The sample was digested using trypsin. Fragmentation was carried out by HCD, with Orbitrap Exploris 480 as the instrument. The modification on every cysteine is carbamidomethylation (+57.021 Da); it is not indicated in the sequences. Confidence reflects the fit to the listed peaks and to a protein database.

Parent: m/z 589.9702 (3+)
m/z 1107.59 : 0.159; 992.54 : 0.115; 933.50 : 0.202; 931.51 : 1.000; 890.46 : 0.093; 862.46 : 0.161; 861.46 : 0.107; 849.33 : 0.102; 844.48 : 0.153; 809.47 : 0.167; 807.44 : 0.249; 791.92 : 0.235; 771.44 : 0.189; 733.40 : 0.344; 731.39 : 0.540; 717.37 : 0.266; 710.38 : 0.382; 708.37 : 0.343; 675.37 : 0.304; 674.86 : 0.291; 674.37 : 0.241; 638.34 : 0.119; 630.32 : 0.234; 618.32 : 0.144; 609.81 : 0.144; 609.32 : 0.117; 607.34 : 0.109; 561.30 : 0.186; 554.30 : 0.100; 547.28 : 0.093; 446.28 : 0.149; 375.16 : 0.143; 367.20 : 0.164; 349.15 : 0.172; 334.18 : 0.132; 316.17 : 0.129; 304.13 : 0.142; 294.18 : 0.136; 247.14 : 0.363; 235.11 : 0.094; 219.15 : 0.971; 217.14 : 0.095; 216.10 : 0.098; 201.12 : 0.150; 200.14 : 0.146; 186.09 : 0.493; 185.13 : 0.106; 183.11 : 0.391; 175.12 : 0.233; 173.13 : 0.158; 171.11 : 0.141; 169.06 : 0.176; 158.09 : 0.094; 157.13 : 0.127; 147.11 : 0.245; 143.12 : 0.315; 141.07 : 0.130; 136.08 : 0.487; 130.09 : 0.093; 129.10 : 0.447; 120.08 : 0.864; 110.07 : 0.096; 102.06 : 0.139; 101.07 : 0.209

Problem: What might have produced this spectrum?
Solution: ANYALQDGKVFDTIGR (99%)

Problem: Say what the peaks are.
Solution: 175.12: y1; 446.28: y4; 561.30: y5; 708.37: y6; 807.44: y7; 992.54: y9; 1107.59: y10; 554.30: y10++; 618.32: y11++; 674.86: y12++; 710.38: y13++; 791.92: y14++; 186.09: b2; 349.15: b3; 609.32: y11-H2O++; 609.81: y11-NH3++; 169.06: b2-NH3; 158.09: a2; 101.07: imm Q; 120.08: imm F; 136.08: imm Y; 675.37: y12++ isotope
Apparently also in the isolation window: FVSLGPSTLEK (2+), giving 147.11: y1; 247.14: b2; 334.18: b3; 674.37: y6; 731.39: y7; 844.48: y8; 931.51: y9